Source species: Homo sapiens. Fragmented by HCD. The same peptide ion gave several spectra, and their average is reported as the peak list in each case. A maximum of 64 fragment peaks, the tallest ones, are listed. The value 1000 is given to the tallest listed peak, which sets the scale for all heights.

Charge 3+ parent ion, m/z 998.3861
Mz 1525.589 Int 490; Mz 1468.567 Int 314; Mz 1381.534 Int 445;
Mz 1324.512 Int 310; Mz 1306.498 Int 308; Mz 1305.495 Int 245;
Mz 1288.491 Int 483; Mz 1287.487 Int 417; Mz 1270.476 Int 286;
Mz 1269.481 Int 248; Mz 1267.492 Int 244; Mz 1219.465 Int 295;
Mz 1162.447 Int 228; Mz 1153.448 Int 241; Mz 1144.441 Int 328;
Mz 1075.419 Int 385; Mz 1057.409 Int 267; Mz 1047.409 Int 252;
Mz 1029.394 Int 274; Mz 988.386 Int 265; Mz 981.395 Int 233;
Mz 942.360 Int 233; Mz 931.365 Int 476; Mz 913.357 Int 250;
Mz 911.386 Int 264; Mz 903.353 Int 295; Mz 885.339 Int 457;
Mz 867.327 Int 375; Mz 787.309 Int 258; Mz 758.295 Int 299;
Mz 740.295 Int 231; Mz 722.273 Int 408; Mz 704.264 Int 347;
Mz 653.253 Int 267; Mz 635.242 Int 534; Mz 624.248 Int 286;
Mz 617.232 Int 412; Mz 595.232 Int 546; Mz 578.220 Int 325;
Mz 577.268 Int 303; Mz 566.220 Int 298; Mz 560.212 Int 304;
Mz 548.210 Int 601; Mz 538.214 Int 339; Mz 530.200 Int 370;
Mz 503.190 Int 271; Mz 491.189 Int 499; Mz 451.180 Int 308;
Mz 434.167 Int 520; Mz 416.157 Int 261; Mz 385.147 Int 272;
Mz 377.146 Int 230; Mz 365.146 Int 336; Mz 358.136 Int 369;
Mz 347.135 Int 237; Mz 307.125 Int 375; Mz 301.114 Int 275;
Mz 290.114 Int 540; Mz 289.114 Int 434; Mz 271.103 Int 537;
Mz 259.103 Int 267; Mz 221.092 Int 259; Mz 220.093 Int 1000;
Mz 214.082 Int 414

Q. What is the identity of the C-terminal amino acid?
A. The residue is glycine (G).

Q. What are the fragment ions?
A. y3 220.09 | internal YG 221.09 | internal GSGG 259.10 | y4-H2O 289.11 | b3-H2O 290.11 | y4 307.13 | b4-H2O 347.14 | b4 365.15 | b5-H2O 434.17 | y6 451.18 | b6-H2O 491.19 | y7 538.21 | b7-H2O 548.21 | b7 566.22 | y8 595.23 | b8-H2O 635.24 | b8 653.25 | b9-H2O 722.27 | y9 758.30 | b10-H2O 885.34 | b10 903.35 | b11-H2O 942.36 | b12-H2O 1029.39 | b12 1047.41 | y14 1153.45 | b30-H2O^2 1219.47 | y16 1267.49 | b16-H2O 1287.49 | b16-H2O iso1 1288.49 | b16 1305.50 | y17-H2O 1306.50 | y17 1324.51 | y18 1381.53 | b17 1468.57 | b18 1525.59

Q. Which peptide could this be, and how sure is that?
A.
* GSYGSGGSSYGSGGGSYGSGGGGGGHGSYGSGSSSGG | very high